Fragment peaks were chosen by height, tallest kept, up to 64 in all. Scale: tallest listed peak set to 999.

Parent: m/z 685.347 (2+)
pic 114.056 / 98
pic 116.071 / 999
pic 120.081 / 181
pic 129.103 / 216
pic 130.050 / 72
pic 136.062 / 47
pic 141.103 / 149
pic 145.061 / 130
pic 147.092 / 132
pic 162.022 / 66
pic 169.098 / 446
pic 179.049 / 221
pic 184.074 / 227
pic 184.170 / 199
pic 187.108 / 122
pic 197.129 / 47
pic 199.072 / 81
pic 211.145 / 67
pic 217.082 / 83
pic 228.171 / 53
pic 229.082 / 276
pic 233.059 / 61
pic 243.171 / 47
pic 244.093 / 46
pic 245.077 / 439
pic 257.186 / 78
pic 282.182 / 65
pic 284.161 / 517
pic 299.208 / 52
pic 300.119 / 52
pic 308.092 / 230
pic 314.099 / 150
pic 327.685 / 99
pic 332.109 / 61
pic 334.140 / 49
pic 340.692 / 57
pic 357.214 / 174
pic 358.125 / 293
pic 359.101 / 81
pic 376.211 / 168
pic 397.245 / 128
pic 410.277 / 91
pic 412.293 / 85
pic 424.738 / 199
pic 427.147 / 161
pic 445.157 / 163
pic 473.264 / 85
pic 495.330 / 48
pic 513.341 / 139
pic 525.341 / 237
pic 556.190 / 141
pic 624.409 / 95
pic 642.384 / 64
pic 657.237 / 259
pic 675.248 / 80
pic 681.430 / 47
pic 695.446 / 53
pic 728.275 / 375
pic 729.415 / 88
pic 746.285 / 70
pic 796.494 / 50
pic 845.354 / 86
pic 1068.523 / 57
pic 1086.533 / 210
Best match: (+42.01)-ADESETAVKLPAP (99%)
Mods: acetylation on the N-terminus
Share of listed intensity explained: 64%
Backbone bonds with an ion: 12 of 12
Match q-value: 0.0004
Protein match: Glycylpeptide N-tetradecanoyltransferase 1 (Nmt1, O70310)
Position in protein: 2-14
Neutral mass: 1368.679 Da
Order not fixed by the main ion series: none
Peak identities:
m/z 114.056: b1
m/z 116.071: y1
m/z 169.098: y2-H2O
m/z 187.108: y2
m/z 199.072: internal-ES-H2O
m/z 211.145: internal-LP
m/z 217.082: internal-ES
m/z 228.171: internal-VK
m/z 229.082: b2
m/z 245.077: internal-DE
m/z 282.182: internal-LPA
m/z 284.161: y3
m/z 299.208: internal-AVK
m/z 314.099: internal-DES-H2O
m/z 332.109: internal-DES
m/z 358.125: b3
m/z 397.245: y4
m/z 410.277: internal-KLPA
m/z 412.293: internal-AVKL
m/z 427.147: b4-H2O
m/z 445.157: b4
m/z 525.341: y5
m/z 556.190: b5-H2O
m/z 624.409: y6
m/z 657.237: b6-H2O
m/z 675.248: b6
m/z 695.446: y7
m/z 728.275: b7-H2O
m/z 746.285: b7
m/z 796.494: y8
m/z 845.354: b8
m/z 1068.523: b10-H2O
m/z 1086.533: b10

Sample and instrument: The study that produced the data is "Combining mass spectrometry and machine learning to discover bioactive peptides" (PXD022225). The material is from Mus musculus. Peptides analyzed as is, no protease digest. The fragmentation method was HCD.